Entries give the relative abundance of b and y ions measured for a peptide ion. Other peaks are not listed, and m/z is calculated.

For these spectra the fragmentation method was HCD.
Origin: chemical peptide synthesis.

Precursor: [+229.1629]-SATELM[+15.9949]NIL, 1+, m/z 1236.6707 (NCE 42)
317.20 <460> [b(1)], 388.24 <460> [b(2)], 489.29 <529> [b(3)],
618.33 <999> [b(4)], 731.41 <310> [b(5)], 878.45 <20> [b(6)]

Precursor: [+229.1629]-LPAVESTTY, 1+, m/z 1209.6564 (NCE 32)
283.13 <30> [y(2)], 343.25 <999> [b(1)], 440.31 <100> [b(2)],
511.34 <490> [b(3)], 610.41 <420> [b(4)], 699.32 <10> [y(6)],
739.46 <480> [b(5)], 826.49 <250> [b(6)], 867.41 <190> [y(8)],
927.53 <160> [b(7)], 1028.58 <90> [b(8)]

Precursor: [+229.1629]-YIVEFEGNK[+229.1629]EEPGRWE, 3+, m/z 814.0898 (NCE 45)
148.06 <40> [y(1)], 334.14 <90> [y(2)], 393.23 <999> [b(1)],
490.24 <50> [y(3)], 506.32 <549> [b(2)], 547.26 <30> [y(4)],
605.39 <270> [b(3)], 644.32 <699> [y(5)], 734.43 <290> [b(4)],
773.36 <90> [y(6)], 881.50 <60> [b(5)], 902.40 <30> [y(7)],
1010.54 <40> [b(6)], 1067.56 <30> [b(7)], 1181.60 <30> [b(8)]

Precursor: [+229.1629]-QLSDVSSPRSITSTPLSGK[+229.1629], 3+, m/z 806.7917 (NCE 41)
358.23 <999> [b(1)], 365.74 <50> [y(5)²⁺], 376.28 <240> [y(1)],
433.30 <420> [y(2)], 471.31 <290> [b(2)], 520.33 <599> [y(3)],
558.34 <160> [b(3)], 600.33 <120> [b(9)²⁺], 633.41 <170> [y(4)],
643.85 <50> [b(10)²⁺], 673.37 <869> [b(4)], 730.47 <839> [y(5)],
736.94 <120> [y(12)²⁺], 772.44 <270> [b(5)], 780.45 <70> [y(13)²⁺],
794.43 <50> [b(13)²⁺], 823.97 <40> [y(14)²⁺], 844.95 <60> [b(14)²⁺],
859.47 <230> [b(6)], 873.50 <410> [y(15)²⁺], 918.55 <200> [y(7)],
931.02 <40> [y(16)²⁺], 946.50 <300> [b(7)], 950.02 <30> [b(16)²⁺],
974.53 <80> [y(17)²⁺], 1019.59 <140> [y(8)], 1031.07 <110> [y(18)²⁺],
1219.71 <40> [y(10)]

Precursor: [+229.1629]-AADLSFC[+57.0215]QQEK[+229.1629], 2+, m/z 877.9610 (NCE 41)
301.21 <330> [b(1)], 372.24 <160> [b(2)], 376.28 <250> [y(1)],
461.24 <10> [y(5)²⁺], 487.27 <999> [b(3)], 505.32 <130> [y(2)],
600.36 <210> [b(4)], 633.38 <80> [y(3)], 687.39 <250> [b(5)],
761.44 <40> [y(4)], 834.46 <70> [b(6)], 921.47 <60> [y(5)],
994.49 <50> [b(7)], 1068.53 <30> [y(6)], 1122.55 <30> [b(8)],
1155.57 <30> [y(7)], 1250.60 <20> [b(9)], 1268.65 <20> [y(8)]

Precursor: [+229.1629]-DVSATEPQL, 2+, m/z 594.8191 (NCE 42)
132.10 <60> [y(1)], 260.16 <180> [y(2)], 345.20 <879> [b(1)],
357.21 <390> [y(3)], 444.27 <599> [b(2)], 531.30 <979> [b(3)],
602.33 <999> [b(4)], 703.38 <779> [b(5)], 832.42 <529> [b(6)]

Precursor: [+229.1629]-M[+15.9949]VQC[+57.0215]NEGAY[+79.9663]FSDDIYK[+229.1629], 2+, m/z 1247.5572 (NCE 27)
376.28 <819> [y(1)], 377.21 <350> [b(1)], 476.27 <290> [b(2)],
539.34 <539> [y(2)], 604.33 <240> [b(3)], 652.42 <999> [y(3)],
764.36 <140> [b(4)], 767.45 <769> [y(4)], 878.41 <130> [b(5)],
882.48 <110> [y(5)], 969.51 <220> [y(6)], 1007.45 <450> [b(6)],
1116.58 <220> [y(7)], 1135.51 <110> [b(8)], 1359.61 <170> [y(8)],
1487.67 <470> [y(10)], 1727.66 <130> [b(12)], 1730.75 <150> [y(12)],
1842.69 <200> [b(13)]

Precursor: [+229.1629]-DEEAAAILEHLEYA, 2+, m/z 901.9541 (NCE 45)
253.12 <30> [y(2)], 345.20 <140> [b(1)], 474.24 <110> [b(2)],
603.28 <260> [b(3)], 654.84 <20> [b(10)²⁺], 674.32 <400> [b(4)],
745.36 <659> [b(5)], 816.39 <999> [b(6)], 929.48 <350> [b(7)],
1042.56 <100> [b(8)], 1171.60 <70> [b(9)]

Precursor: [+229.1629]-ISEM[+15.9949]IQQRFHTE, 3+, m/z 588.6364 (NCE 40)
148.06 <270> [y(1)], 249.11 <400> [y(2)], 343.25 <280> [b(1)],
386.17 <80> [y(3)], 430.29 <290> [b(2)], 559.33 <999> [b(3)],
616.34 <300> [b(8)²⁺], 689.34 <90> [y(5)], 689.87 <100> [b(9)²⁺],
706.36 <350> [b(4)], 758.40 <30> [b(10)²⁺], 817.40 <150> [y(6)],
819.45 <70> [b(5)], 945.45 <150> [y(7)], 947.51 <30> [b(6)],
1058.54 <40> [y(8)]

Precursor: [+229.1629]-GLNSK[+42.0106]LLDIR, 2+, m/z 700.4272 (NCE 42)
175.12 <250> [y(1)], 287.19 <100> [b(1)], 288.20 <999> [y(2)],
400.28 <50> [b(2)], 403.23 <10> [y(3)], 514.32 <60> [b(3)],
601.35 <50> [b(4)], 771.46 <90> [b(5)], 884.54 <30> [b(6)],
886.54 <10> [y(7)], 997.62 <10> [b(7)], 1112.65 <40> [b(8)],
1113.66 <30> [y(9)]

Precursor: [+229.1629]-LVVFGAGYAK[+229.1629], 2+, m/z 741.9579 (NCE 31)
343.25 <999> [b(1)], 376.28 <380> [y(1)], 442.32 <889> [b(2)],
447.31 <250> [y(2)], 541.39 <749> [b(3)], 610.38 <120> [y(3)],
667.40 <689> [y(4)], 688.46 <390> [b(4)], 738.43 <210> [y(5)],
745.48 <150> [b(5)], 795.46 <559> [y(6)], 816.52 <170> [b(6)],
942.52 <679> [y(7)], 1041.59 <370> [y(8)], 1140.66 <360> [y(9)]

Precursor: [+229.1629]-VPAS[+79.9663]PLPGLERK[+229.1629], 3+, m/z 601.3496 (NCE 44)
266.69 <70> [y(2)²⁺], 329.24 <999> [b(1)], 331.21 <30> [y(3)²⁺],
376.28 <400> [y(1)], 387.76 <20> [y(4)²⁺], 416.27 <40> [y(5)²⁺],
426.29 <30> [b(2)], 464.79 <450> [y(6)²⁺], 497.33 <70> [b(3)],
521.33 <30> [y(7)²⁺], 532.38 <40> [y(2)], 569.86 <300> [y(8)²⁺],
661.42 <10> [y(3)], 737.41 <10> [y(11)²⁺], 831.52 <30> [y(5)],
928.58 <290> [y(6)], 1041.66 <20> [y(7)], 1138.71 <40> [y(8)]